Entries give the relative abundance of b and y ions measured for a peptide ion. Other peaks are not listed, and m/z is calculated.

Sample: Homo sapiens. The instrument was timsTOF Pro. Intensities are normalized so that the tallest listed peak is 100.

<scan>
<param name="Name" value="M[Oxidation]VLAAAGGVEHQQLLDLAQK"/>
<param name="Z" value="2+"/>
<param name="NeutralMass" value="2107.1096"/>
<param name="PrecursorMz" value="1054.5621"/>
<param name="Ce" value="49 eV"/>
<mz>360.1952 431.2323 574.3195 630.3279 687.3494 687.4036 786.4178 1308.6365 1478.7961 1535.8176</mz>
<intensity>100 28 70 35 64 55 29 60 32 39</intensity>
<annotation>"b3" "b4" "y5" "b7" "b8" "y6" "b9" "b13" "y13" "y14"</annotation>
</scan>

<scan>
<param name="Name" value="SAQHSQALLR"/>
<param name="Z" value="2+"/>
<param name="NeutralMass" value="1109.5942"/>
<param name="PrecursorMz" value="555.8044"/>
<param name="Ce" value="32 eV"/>
<mz>287.1350 511.2259 687.4148 710.3217 824.4737</mz>
<intensity>100 83 90 43 54</intensity>
<annotation>"b3" "b5" "y6" "b7" "y7"</annotation>
</scan>

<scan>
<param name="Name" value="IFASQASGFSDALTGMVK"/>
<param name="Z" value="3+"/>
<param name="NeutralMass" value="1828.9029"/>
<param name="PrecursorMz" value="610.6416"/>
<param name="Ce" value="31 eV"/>
<mz>261.1598 332.1969 377.2217 535.2908 648.3749 719.4120 762.3781 834.4390 909.4465 921.4710 1125.5609 1212.5929</mz>
<intensity>40 49 56 29 42 42 41 100 44 35 32 12</intensity>
<annotation>"b2" "b3" "y3" "y5" "y6" "y7" "b8" "y8" "b9" "y9" "y11" "y12"</annotation>
</scan>

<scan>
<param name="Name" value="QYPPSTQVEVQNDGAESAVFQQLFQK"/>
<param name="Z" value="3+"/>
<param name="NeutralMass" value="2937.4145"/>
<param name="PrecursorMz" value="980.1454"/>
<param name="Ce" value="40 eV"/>
<mz>422.2398 535.3239 554.8111 663.3824 791.4410 802.3730 901.4414 938.5095 1030.4840 1037.5779 1108.6150 1129.5524 1195.6470 1257.6110 1324.6896</mz>
<intensity>82 79 6 59 71 61 24 59 40 88 100 34 34 63 39</intensity>
<annotation>"y3" "y4" "y9 2+" "y5" "y6" "b7" "b8" "y7" "b9" "y8" "y9" "b10" "y10" "b11" "y11"</annotation>
</scan>

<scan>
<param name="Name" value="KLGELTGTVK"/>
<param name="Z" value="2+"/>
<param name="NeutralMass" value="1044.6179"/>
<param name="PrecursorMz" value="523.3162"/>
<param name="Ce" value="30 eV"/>
<mz>404.2504 505.2980 541.3344 618.3821 642.3821 747.4247 800.4512 804.4462 899.5197 917.5302</mz>
<intensity>41 32 43 35 24 50 100 68 64 44</intensity>
<annotation>"y4" "y5" "b5" "y6" "b6" "y7" "b8" "y8" "b9" "y9"</annotation>
</scan>

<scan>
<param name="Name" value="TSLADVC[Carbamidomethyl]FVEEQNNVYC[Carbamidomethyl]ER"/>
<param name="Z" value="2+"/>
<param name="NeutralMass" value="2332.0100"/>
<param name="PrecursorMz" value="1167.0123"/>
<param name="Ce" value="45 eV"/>
<mz>464.1922 488.2351 587.3035 627.2555 726.3239 747.3342 840.3669 894.4026 993.4710 1082.4684 1122.5135 1340.5536 1379.6147 1439.6219 1586.6904</mz>
<intensity>100 22 75 67 65 78 79 10 90 51 42 51 57 70 22</intensity>
<annotation>"y3" "b5" "b6" "y4" "y5" "b7" "y6" "b8" "b9" "y8" "b10" "y10" "b12" "y11" "y12"</annotation>
</scan>

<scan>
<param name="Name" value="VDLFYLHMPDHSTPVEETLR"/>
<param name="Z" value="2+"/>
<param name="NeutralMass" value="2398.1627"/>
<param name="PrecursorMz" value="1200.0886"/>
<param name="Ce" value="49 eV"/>
<mz>475.2551 751.4025 888.4614 1019.5019 1168.5957 1283.6227 1380.6754</mz>
<intensity>74 90 61 100 54 51 32</intensity>
<annotation>"b4" "b6" "b7" "b8" "y10" "y11" "y12"</annotation>
</scan>

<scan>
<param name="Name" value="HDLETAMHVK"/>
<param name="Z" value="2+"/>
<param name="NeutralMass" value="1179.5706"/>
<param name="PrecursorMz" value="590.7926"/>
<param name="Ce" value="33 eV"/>
<mz>253.0931 383.2401 585.3177 667.3046 686.3654 798.3451 815.4080 928.4921 935.4040 1034.4724 1043.5190</mz>
<intensity>56 41 79 100 52 58 20 27 22 28 7</intensity>
<annotation>"b2" "y3" "y5" "b6" "y6" "b7" "y7" "y8" "b8" "b9" "y9"</annotation>
</scan>

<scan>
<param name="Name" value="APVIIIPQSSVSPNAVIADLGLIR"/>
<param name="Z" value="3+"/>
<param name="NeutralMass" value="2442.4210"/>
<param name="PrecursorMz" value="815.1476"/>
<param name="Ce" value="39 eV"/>
<mz>268.1656 381.2496 458.3085 494.3337 571.3926 607.4178 626.3746 686.4196 704.4705 757.4567 870.5407 919.5612 969.6091 1154.6892 1251.7419</mz>
<intensity>35 50 38 60 59 100 72 34 38 48 56 56 54 44 62</intensity>
<annotation>"b3" "b4" "y4" "b5" "y5" "b6" "y12 2+" "y6" "b7" "y7" "y8" "b9" "y9" "y11" "y12"</annotation>
</scan>

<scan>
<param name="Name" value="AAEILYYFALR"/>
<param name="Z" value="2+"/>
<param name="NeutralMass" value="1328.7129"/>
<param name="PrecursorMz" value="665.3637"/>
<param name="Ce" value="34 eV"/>
<mz>385.2082 506.3085 669.3719 832.4352 945.5193 1058.6033</mz>
<intensity>69 100 81 72 74 48</intensity>
<annotation>"b4" "y4" "y5" "y6" "y7" "y8"</annotation>
</scan>

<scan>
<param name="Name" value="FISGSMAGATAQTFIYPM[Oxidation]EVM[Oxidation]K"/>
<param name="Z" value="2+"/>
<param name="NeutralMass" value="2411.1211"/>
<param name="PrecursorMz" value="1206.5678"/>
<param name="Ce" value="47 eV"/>
<mz>522.2592 669.2946 751.3444 766.3474 923.4291 929.4107 1370.6409</mz>
<intensity>55 13 47 100 39 60 76</intensity>
<annotation>"y4" "y5" "b8" "y6" "b10" "y7" "b14"</annotation>
</scan>

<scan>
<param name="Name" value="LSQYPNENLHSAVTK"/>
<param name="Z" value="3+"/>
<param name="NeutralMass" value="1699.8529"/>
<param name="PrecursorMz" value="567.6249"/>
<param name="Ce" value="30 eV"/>
<mz>248.1605 329.1819 347.2289 418.2660 505.2980 605.3148 642.3569 686.8464 755.4410 832.3835 869.4839 998.5266 1112.5695 1209.6222</mz>
<intensity>37 58 44 25 44 100 39 48 28 33 41 23 19 32</intensity>
<annotation>"y2" "b3" "y3" "y4" "y5" "y11 2+" "y6" "y12 2+" "y7" "b7" "y8" "y9" "y10" "y11"</annotation>
</scan>

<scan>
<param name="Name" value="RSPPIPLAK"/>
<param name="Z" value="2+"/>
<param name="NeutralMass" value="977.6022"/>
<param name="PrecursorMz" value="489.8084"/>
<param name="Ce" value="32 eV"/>
<mz>341.1932 428.2867 438.2459 551.3300 638.4236 648.3828 735.4763 761.4669 832.5040</mz>
<intensity>23 38 49 100 17 51 30 43 23</intensity>
<annotation>"b3" "y4" "b4" "b5" "y6" "b6" "y7" "b7" "b8"</annotation>
</scan>

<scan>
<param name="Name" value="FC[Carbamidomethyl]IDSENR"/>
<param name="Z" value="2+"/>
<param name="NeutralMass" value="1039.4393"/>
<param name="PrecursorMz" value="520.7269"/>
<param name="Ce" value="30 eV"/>
<mz>308.1064 418.2045 421.1904 505.2365 536.2173 620.2634 733.3475 893.3782</mz>
<intensity>18 13 4 9 13 100 25 13</intensity>
<annotation>"b2" "y3" "b3" "y4" "b4" "y5" "y6" "y7"</annotation>
</scan>